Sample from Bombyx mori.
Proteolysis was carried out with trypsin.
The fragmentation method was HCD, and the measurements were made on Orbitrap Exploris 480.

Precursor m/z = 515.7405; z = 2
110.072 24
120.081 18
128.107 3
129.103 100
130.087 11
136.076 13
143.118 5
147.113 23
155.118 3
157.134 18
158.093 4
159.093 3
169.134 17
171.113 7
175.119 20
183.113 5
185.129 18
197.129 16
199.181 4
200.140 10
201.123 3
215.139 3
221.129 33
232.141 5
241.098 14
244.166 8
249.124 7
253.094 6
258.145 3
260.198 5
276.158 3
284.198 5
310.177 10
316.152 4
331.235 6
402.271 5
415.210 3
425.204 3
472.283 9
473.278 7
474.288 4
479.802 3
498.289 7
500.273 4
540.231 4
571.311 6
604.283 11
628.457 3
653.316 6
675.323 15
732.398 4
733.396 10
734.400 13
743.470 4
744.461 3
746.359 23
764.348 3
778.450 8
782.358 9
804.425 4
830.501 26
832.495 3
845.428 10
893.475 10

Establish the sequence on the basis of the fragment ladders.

The 2+ precursor ion, m/z 515.7405, has neutral mass 1029.466 Da.

y-ion series, C-terminus onward, starting at 19.018 (water plus a proton):
y1 147.113: +128.095 = K
y2 310.177: +163.064 = Y
y3 425.204: +115.027 = D
y4 540.231: +115.027 = D
y5 653.316: +113.085 = L/I
y6 782.358: +129.042 = E
Delta (MH+ - last y): 248.12 = a gap that could be F + T

Combined: {248.12}ELDDYK. These steps give only the mass of each gap. Any L could be I.

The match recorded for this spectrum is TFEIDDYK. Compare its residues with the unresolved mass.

248.12 Da is TF, whose residues add up to 248.116.
The whole peptide comes to 1029.465 Da, against 1029.466 measured.

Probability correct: 99%
Peak assignments:
ion	m/z
imm(F)	120.081
y1-18	129.103
y1-17	130.087
imm(Y)	136.076
y1	147.113
a2	221.129
b2	249.124
y2	310.177
y3	425.204
y4	540.231
y5	653.316
y6-18	764.348
y6	782.358
Likely interfering peptide: ALVAAGWEGR [z=2] - y1 175.119, b2 185.129, y2 232.141, b3 284.198, y5 604.283, y6 675.323, y7 746.359, y8 845.428